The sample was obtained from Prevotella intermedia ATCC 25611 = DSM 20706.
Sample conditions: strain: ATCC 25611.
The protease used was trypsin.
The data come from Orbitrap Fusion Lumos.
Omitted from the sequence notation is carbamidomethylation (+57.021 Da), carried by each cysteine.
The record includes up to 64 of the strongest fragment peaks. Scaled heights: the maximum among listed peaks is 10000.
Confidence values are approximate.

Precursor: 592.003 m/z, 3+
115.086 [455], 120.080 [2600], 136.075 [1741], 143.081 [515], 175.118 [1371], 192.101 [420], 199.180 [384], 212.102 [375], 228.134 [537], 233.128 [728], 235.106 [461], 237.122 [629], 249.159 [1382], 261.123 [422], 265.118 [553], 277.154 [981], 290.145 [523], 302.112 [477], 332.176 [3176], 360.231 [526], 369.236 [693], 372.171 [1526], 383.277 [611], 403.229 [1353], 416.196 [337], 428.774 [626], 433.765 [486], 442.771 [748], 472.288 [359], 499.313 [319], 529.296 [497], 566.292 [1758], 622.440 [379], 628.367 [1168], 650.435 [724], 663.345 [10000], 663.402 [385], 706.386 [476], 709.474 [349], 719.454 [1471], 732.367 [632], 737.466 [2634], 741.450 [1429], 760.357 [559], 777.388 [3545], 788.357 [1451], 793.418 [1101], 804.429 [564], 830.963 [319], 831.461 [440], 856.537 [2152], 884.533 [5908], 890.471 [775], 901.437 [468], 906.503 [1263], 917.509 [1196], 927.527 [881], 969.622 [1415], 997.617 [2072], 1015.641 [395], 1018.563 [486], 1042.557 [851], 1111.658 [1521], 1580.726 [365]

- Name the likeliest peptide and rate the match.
  ILRPGISFLNPYIDR, 0.99

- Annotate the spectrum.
  - 120.080: imm. F
- 136.075: imm. Y
- 175.118: y(1)
- 199.180: a(2)
- 212.102: internal NP
- 228.134: internal LN
- 233.128: internal PY-CO
- 235.106: internal SF
- 249.159: internal YI-CO
- 261.123: internal PY
- 277.154: internal YI
- 290.145: y(2)
- 332.176: y(5)²⁺
- 360.231: b(7)-H2O²⁺
- 369.236: b(7)²⁺
- 383.277: b(3)
- 403.229: y(3)
- 433.765: b(8)-H2O²⁺
- 442.771: b(8)²⁺
- 499.313: b(9)²⁺
- 566.292: y(4)
- 622.440: a(6)
- 650.435: b(6)
- 663.345: y(5)
- 709.474: a(7)
- 719.454: b(7)-H2O
- 737.466: b(7)
- 760.357: y(6)-NH3
- 777.388: y(6)
- 830.963: y(14)²⁺
- 831.461: y(14)²⁺ isotope
- 856.537: a(8)
- 884.533: b(8)
- 890.471: y(7)
- 969.622: a(9)
- 997.617: b(9)
- 1111.658: b(10)

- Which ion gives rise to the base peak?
  m/z 663.345 is labelled y(5), which refers to the last 5 residues (PYIDR), charge 1+.

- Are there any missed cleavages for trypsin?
  No, none.

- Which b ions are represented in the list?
  b3, b6, b7, b8, b9 and b10.

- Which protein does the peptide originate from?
  TonB-dependent receptor (CUB97_05150, A0A2M8M922), residues 562 to 576; the same sequence is also encoded elsewhere (other genes: 4).